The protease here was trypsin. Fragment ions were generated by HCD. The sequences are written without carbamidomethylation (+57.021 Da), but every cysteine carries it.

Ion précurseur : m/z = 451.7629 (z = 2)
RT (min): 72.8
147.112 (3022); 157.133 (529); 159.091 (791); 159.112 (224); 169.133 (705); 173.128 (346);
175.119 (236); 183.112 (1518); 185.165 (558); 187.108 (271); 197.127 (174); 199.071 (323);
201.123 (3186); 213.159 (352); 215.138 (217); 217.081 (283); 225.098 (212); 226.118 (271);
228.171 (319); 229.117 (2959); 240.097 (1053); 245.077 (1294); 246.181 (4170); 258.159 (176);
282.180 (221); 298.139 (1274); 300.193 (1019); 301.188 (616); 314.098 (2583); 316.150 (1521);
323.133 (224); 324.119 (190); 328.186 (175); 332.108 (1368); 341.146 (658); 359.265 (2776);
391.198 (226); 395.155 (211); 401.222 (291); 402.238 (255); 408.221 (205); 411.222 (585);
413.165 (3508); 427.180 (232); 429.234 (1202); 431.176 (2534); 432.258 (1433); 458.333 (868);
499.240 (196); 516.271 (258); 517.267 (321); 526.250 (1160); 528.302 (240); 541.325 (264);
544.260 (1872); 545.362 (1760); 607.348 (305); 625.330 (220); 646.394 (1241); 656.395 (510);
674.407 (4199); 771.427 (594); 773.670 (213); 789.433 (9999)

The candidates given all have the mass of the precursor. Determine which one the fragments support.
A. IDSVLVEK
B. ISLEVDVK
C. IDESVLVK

It is C, IDESVLVK. Matched b and y ions per candidate: 6 for A, 4 for B and 9 for C.

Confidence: 99%
Marked peaks: y7 = 789.433, y6 = 674.407, y2 = 246.181, a2 = 201.123, y1 = 147.112, b2 = 229.117, y3 = 359.265, int DES-H2O = 314.098, int DESV = 431.176, b5 = 544.260, y5 = 545.362, int ESV = 316.150, int DES = 332.108, int DE = 245.077, int ESV-H2O = 298.139, int ESVL = 429.234, b5-H2O = 526.250, int SVL = 300.193, y4 = 458.333, y7-H2O = 771.427, int VL-CO = 185.165, y6-H2O = 656.395, int VL = 213.159, int ES-H2O = 199.071, y2-H2O = 228.171, int ES = 217.081, int SV = 187.108, b4-H2O = 427.180, int SV-CO = 159.112, int SVL-H2O = 282.180